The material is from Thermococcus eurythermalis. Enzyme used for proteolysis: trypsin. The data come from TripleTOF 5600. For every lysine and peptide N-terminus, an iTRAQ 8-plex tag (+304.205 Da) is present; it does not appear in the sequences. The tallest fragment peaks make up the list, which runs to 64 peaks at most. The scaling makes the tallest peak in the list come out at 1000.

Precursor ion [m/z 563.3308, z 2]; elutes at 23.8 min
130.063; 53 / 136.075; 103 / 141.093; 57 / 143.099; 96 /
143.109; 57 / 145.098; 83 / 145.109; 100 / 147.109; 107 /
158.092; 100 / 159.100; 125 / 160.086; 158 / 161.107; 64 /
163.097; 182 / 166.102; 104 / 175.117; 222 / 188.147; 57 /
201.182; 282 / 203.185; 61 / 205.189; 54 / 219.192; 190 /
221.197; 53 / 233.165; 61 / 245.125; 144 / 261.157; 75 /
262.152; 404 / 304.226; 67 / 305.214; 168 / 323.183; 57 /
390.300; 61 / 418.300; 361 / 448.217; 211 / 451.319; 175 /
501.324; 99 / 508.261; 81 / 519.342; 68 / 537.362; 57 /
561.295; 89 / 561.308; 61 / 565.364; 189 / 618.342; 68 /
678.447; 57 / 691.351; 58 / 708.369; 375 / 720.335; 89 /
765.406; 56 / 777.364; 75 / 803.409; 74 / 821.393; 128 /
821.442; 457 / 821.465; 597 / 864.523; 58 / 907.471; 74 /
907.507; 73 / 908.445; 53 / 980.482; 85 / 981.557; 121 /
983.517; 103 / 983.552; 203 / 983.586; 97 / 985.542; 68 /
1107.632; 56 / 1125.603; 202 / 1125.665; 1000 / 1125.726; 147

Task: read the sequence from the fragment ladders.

Since the precursor at m/z 563.3308 has charge 2+, its neutral mass is 1124.647 Da.

y ladder, read from the C-terminal end, beginning with water plus a proton (19.018):
y1 175.117: +156.099 = R
y2 262.152: +87.035 = S
y(n) 448.217: +186.065 = a gap, perhaps W, or A + D, or E + G
y(n) 561.295: +113.078 = L/I
y(n) 708.369: +147.074 = F
Last y ion to MH+: 417.29 = L/I with the terminal +304.21

b-ion series, N-terminus onward, starting at 1.007 (a proton):
b1 418.300: +417.293 = L/I with the terminal +304.21
b2 565.364: +147.064 = F
b3 678.447: +113.083 = L/I
b(n) 864.523: +186.076 = a gap, perhaps W, or A + D, or E + G
How far from the last b ion to MH+ minus water? 243.12 = a gap, perhaps G + W, or R + S

Result: LFL{186.076}SR, incomplete where a mass is shown. L is written for L/I.

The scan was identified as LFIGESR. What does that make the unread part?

186.076 = GE (calculated 186.064)
Peptide mass: 1124.650 Da (calculated).

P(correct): 0.98
Matched peaks:
m/z 158.092: y1-NH3
m/z 175.117: y1
m/z 245.125: y2-NH3
m/z 262.152: y2
m/z 305.214: intact tag
m/z 390.300: a1
m/z 418.300: b1
m/z 448.217: y4
m/z 537.362: a2
m/z 561.295: y5
m/z 565.364: b2
m/z 678.447: b3
m/z 691.351: y6-NH3
m/z 708.369: y6
m/z 864.523: b5
m/z 1125.665: precursor